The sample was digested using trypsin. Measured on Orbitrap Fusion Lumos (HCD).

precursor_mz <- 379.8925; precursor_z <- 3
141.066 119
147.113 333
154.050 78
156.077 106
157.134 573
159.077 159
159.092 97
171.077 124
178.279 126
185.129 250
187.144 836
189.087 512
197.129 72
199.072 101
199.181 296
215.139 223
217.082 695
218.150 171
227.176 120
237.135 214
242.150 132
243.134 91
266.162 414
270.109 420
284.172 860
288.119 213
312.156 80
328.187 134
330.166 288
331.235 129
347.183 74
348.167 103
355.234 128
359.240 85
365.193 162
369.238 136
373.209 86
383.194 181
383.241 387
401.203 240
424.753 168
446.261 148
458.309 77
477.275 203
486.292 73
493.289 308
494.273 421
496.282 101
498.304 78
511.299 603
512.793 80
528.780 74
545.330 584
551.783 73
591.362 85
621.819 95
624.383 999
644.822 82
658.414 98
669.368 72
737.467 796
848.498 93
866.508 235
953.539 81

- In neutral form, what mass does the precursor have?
  Taking the proton mass 1.00728 off the m/z and then multiplying by 3 gives 1136.656 Da.

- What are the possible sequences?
  1) LASELIQVHK | secure, 99%

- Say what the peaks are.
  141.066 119 AS-H2O internal
147.113 333 y1
154.050 78 unassigned
156.077 106 unassigned
157.134 573 a2
159.077 159 AS internal
159.092 97 unassigned
171.077 124 unassigned
178.279 126 unassigned
185.129 250 b2
187.144 836 unassigned
189.087 512 SE-CO internal
197.129 72 unassigned
199.072 101 SE-H2O internal
199.181 296 LI-CO internal
215.139 223 EL-CO internal
217.082 695 SE internal
218.150 171 unassigned
227.176 120 LI internal
237.135 214 VH internal
242.150 132 IQ internal
243.134 91 EL internal
266.162 414 y2-H2O
270.109 420 ASE-H2O internal
284.172 860 y2
288.119 213 ASE internal
312.156 80 SEL-H2O internal
328.187 134 unassigned
330.166 288 SEL internal
331.235 129 unassigned
347.183 74 unassigned
348.167 103 unassigned
355.234 128 LIQ internal
359.240 85 unassigned
365.193 162 QVH internal
369.238 136 y6++
373.209 86 a4
383.194 181 b4-H2O
383.241 387 y3
401.203 240 b4
424.753 168 y7-H2O++
446.261 148 unassigned
458.309 77 unassigned
477.275 203 y8++
486.292 73 unassigned
493.289 308 y4-H2O
494.273 421 y4-NH3
496.282 101 b9++
498.304 78 unassigned
511.299 603 y4
512.793 80 y9++
528.780 74 unassigned
545.330 584 unassigned
551.783 73 unassigned
591.362 85 unassigned
621.819 95 unassigned
624.383 999 y5
644.822 82 unassigned
658.414 98 unassigned
669.368 72 unassigned
737.467 796 y6
848.498 93 y7-H2O
866.508 235 y7
953.539 81 y8

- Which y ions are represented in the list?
  y1, y2, y3, y4, y5, y6, y7, y8 and y9.